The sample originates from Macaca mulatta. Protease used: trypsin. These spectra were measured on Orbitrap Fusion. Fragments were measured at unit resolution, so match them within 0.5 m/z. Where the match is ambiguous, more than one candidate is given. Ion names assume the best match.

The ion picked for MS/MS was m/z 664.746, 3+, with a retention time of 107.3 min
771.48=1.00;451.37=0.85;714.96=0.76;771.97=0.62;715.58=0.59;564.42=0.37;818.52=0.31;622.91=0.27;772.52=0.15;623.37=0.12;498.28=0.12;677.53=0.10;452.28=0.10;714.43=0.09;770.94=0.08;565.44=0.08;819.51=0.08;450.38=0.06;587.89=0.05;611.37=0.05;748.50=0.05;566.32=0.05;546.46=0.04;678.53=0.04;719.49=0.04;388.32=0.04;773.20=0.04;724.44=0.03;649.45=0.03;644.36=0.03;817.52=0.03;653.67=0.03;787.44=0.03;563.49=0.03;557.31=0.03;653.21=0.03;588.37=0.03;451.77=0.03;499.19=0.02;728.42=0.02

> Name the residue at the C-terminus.
That is lysine (K).

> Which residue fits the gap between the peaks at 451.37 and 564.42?
The residue mass of leucine or isoleucine (L/I) is 113.08, which matches the gap of 113.05.

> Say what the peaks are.
y1 (451.37) | y2-H2O (546.46) | y2 (564.42) | y2 iso1 (565.44) | y8++ (587.89) | b9++ (622.91) | y3 (677.53) | y3 iso1 (678.53) | b11++ (714.96) | b4 (719.49) | y4 (748.50) | b12++ (771.48) | b5 (818.52) | b5 iso1 (819.51)

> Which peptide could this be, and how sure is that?
- (+304.21)-SDLVVPSELALLK(+304.21) 0.99